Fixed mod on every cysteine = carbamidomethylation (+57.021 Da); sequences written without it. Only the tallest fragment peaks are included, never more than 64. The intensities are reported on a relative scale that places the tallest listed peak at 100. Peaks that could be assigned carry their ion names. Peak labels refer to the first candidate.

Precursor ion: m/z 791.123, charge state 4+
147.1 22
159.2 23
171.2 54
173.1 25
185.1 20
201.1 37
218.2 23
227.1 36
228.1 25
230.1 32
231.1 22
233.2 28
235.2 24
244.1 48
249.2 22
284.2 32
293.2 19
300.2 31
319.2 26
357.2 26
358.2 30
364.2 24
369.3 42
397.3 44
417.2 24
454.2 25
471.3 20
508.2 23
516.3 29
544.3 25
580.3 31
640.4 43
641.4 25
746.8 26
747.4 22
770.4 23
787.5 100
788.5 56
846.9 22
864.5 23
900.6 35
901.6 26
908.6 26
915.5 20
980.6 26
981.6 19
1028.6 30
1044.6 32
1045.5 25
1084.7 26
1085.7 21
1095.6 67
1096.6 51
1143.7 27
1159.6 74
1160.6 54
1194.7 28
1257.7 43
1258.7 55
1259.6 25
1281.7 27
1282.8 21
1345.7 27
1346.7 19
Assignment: unidentified
Measured neutral mass: 3160.463 Da

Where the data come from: Proteolytic enzyme: trypsin. MS2 fragmentation method: HCD. MS2 resolution: low (0.5 m/z tolerance).